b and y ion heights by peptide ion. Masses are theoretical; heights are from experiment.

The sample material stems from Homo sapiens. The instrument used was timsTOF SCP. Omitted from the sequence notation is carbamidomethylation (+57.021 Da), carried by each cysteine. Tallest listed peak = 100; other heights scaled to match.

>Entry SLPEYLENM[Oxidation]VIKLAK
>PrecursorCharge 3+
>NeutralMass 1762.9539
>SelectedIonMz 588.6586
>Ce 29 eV
409.762	100% "y7²⁺"
669.378	93% "y11²⁺"
782.426	88% "y13²⁺"
331.234	82% "y3"
590.282	75% "b5"
733.900	70% "y12²⁺"
572.413	67% "y5"
459.329	37% "y4"
1061.602	13% "y9"

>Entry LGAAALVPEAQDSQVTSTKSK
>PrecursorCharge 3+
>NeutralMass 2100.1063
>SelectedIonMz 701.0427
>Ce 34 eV
384.224	100% "b5"
753.376	95% "y14²⁺"
894.971	82% "y17²⁺"
313.187	80% "b4"
651.367	77% "y6"
859.452	75% "y16²⁺"
640.328	70% "y12²⁺"
242.150	62% "b3"
596.377	62% "b7"
362.240	61% "y3"
994.518	56% "y20²⁺"
878.494	55% "y8"
965.526	55% "y9"
540.780	51% "y10²⁺"
497.308	50% "b6"
704.849	48% "y13²⁺"
234.145	45% "y2"
966.008	45% "y19²⁺"
1080.553	40% "y10"
463.287	38% "y4"
930.489	32% "y18²⁺"
604.810	29% "y11²⁺"
550.320	24% "y5"
750.436	21% "y7"
802.910	19% "y15²⁺"
1279.649	8% "y12"

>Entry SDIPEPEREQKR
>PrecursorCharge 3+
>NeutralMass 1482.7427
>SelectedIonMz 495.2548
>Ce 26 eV
584.807	100% "y9²⁺"
471.759	68% "y7²⁺"
698.863	67% "y11²⁺"
641.349	63% "y10²⁺"
536.281	56% "y8²⁺"
942.512	49% "y7"
845.459	48% "y6"

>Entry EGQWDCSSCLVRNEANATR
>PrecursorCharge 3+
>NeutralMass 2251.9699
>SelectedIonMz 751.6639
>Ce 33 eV
652.330	100% "y11²⁺"
819.378	79% "y14²⁺"
515.773	68% "y9²⁺"
572.315	64% "y10²⁺"
466.239	58% "y8²⁺"
739.362	58% "y13²⁺"
969.931	56% "y16²⁺"
461.247	53% "y4"
501.209	50% "b4"
532.284	48% "y5"
315.130	48% "b3"
775.369	45% "y7"
695.846	44% "y12²⁺"
876.891	44% "y15²⁺"
616.236	43% "b5"
276.167	38% "y2"
953.894	31% "b16²⁺"
1033.960	28% "y17²⁺"
661.326	18% "y6"

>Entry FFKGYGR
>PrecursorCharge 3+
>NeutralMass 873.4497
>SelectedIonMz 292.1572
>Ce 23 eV
452.225	100% "y4"
290.664	58% "y5²⁺"
580.320	44% "y5"
395.204	41% "y3"
480.261	32% "b4"
423.239	18% "b3"

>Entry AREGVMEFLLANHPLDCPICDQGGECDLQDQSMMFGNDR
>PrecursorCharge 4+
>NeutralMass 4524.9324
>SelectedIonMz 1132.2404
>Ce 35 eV
608.279	100% "y5"
461.210	67% "y4"
609.321	62% "b11²⁺"
739.319	58% "y6"
404.189	56% "y3"
734.872	50% "b13²⁺"
957.392	49% "y8"
664.772	49% "y11²⁺"
980.385	49% "y17²⁺"
839.940	46% "b15²⁺"
479.199	43% "y8²⁺"
435.683	43% "y7²⁺"
290.146	41% "y2"
858.842	40% "y14²⁺"
1082.537	38% "b19²⁺"
1085.450	30% "y9"
977.469	27% "b17²⁺"
870.360	25% "y7"
1200.477	9% "y10"

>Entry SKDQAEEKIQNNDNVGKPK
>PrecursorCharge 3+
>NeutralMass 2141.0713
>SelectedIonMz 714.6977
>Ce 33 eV
742.397	100% "y13²⁺"
916.437	83% "b8"
459.220	82% "b4"
528.350	80% "y5"
216.134	75% "b2"
244.166	69% "y2"
985.506	67% "y9"
842.437	64% "y15²⁺"
331.161	49% "b3"
429.282	41% "y4"
963.979	41% "y17²⁺"
788.342	21% "b7"

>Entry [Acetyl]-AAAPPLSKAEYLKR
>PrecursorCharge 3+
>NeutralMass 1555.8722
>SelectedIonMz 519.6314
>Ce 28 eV
651.382	100% "y11²⁺"
602.856	65% "y10²⁺"
686.901	40% "y12²⁺"
256.129	28% "b3"
554.330	28% "y9²⁺"
907.536	25% "y7"
708.404	25% "y5"
779.441	24% "y6"
722.420	23% "y13²⁺"
497.788	23% "y8²⁺"
354.706	21% "y5²⁺"
691.888	21% "b13²⁺"
416.298	21% "y3"
579.361	16% "y4"
1107.652	15% "y9"
303.214	14% "y2"
994.568	9% "y8"

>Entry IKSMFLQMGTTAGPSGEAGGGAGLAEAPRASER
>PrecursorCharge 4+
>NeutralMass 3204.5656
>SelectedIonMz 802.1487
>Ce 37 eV
735.376	100% "y16²⁺"
828.408	52% "y18²⁺"
699.858	51% "y15²⁺"
518.770	44% "b9²⁺"
948.962	44% "y21²⁺"
799.898	44% "y17²⁺"
915.464	42% "y8"
848.470	38% "b7"
607.327	36% "b5"
671.347	36% "y14²⁺"
904.440	36% "b18²⁺"
871.924	35% "y19²⁺"
550.296	32% "y10²⁺"
578.807	32% "y11²⁺"
1114.039	29% "y25²⁺"
868.921	28% "b17²⁺"
391.194	26% "y3"
984.480	26% "y22²⁺"
920.451	24% "y20²⁺"
619.817	24% "b11²⁺"
329.218	23% "b3"
490.259	22% "b8²⁺"
1035.004	22% "y23²⁺"
462.231	22% "y4"
614.326	22% "y12²⁺"
715.385	22% "y6"
642.836	21% "y13²⁺"
775.889	20% "b15²⁺"
493.754	19% "y9²⁺"
1309.664	18% "b12"
460.259	17% "b4"
569.293	17% "b10²⁺"
1366.686	14% "b13"
1085.528	14% "y24²⁺"
720.411	10% "b6"
979.510	9% "b8"
786.422	8% "y7"
655.336	4% "b12²⁺"
804.400	4% "b16²⁺"
1036.532	3% "b9"